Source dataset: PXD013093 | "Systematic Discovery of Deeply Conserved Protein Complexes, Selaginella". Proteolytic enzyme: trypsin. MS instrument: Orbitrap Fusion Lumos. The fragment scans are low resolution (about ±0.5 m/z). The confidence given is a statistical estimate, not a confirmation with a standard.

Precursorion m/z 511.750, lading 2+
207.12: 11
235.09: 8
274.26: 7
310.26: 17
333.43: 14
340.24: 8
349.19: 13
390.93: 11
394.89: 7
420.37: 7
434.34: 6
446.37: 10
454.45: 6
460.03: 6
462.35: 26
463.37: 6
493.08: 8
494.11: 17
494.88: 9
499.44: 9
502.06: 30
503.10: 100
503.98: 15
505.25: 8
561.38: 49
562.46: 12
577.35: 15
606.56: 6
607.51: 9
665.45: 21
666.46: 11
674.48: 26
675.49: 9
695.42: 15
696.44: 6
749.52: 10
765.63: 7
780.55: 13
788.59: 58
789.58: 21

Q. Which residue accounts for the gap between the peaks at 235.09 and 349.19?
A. The residue mass of asparagine (N) is 114.04, which matches the gap of 114.10.

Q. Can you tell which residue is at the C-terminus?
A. Arginine [R].

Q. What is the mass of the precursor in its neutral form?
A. The m/z less the proton mass (1.00728), all multiplied by 2, is 1021.485 Da.

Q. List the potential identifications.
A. AYNIDGDVR
Match probability: 99%
Other candidates: nothing close

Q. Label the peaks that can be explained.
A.
y2 274.26
y4 446.37
y5 561.38
y6 674.48
y7 788.59
y7++ 394.89
b2 235.09
b3 349.19
b4 462.35
b5 577.35
b7 749.52
a4 434.34
prec-H2O++ 503.10
b4 M+1 463.37
y5 M+1 562.46
y6 M+1 675.49
y7 M+1 789.58

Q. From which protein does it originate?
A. Alpha-1,3-mannosyl-glycoprotein 2-beta-N-acetylglucosaminyltransferase (GntI, D8S8W9), residues 364 to 372.

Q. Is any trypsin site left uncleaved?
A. It has none.